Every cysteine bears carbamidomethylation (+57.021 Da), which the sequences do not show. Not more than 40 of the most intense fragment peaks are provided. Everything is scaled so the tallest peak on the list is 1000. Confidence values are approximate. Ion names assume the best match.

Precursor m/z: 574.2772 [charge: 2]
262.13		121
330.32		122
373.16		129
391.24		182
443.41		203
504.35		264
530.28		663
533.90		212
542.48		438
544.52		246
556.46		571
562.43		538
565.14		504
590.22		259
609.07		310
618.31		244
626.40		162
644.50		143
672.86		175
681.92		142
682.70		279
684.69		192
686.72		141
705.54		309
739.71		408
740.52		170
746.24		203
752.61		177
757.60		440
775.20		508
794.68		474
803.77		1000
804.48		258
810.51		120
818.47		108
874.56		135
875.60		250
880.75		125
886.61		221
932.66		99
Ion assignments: 262.13 = y2+, 391.24 = y3+, 504.35 = y4+, 618.31 = y5+, 705.54 = y6+, 818.47 = y7+, 330.32 = b3+, 443.41 = b4+, 530.28 = b5+, 644.50 = b6+, 757.60 = b7+, 886.61 = b8+, 626.40 = b6-H2O+, 565.14 = p-H2O++
Best candidate: SIELSNIEDQ
Assignment confidence: 0.99
Modified residues: none
Chemical formula: C47H78N12O21
Monoisotopic mass: 1146.5404 Da
Precursor error: -0.5 ppm
Backbone bonds with an ion: 6 of 9
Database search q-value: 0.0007
From protein: Pyrroline-5-carboxylate reductase (proC, A0A0H3K8N1)
Protein positions: 262-271
Species: Staphylococcus aureus
Stretches of unproven order: S1-E3, D9-Q10

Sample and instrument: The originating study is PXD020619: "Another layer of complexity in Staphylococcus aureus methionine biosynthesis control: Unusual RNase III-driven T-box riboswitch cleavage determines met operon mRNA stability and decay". Taxon: Staphylococcus aureus subsp. aureus str. Newman. Conditions of this sample: strain: Newman; material: cells; medium: chemically defined medium without methionine; treatment: methionine addition after methionine deprivation; dose: 10 mM methionine. The protease here was trypsin. The fragment scans are low resolution (about ±0.5 m/z).